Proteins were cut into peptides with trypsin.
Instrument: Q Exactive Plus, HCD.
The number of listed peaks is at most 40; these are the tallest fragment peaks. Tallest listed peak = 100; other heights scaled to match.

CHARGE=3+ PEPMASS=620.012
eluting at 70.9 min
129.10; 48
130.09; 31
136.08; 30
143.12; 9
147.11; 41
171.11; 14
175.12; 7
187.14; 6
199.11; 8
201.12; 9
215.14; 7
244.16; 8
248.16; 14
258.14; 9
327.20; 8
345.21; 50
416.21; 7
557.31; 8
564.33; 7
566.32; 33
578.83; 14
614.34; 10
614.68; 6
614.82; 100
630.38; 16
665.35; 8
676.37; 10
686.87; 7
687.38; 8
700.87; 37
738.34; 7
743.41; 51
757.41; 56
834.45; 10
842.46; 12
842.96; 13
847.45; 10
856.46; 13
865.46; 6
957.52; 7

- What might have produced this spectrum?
  GGVMTRLIERN[Deamidated]TAIPTK, 99%

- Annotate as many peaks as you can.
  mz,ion
129.10,y1-18
130.09,y1-17
147.11,y1
171.11,internal PT-28
199.11,internal PT
248.16,y2
327.20,y3-18
345.21,y3
557.31,b10^2
614.34,p-17^3
614.82,b11^2
630.38,y6
665.35,b12^2
700.87,b13^2
757.41,b14^2
847.45,b16-18^2
856.46,b16^2
957.52,b9

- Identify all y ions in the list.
  y1, y2, y3 and y6.

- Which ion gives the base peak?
  For m/z 614.82, the assignment is b11^2: the first 11 residues (GGVMTRLIERN), charge 2+.

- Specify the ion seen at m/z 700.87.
  The peak at m/z 700.87 comes from b13^2, that is, the first 13 residues (GGVMTRLIERNTA), charge 2+.

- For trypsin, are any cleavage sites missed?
  2 (after R6 and R10).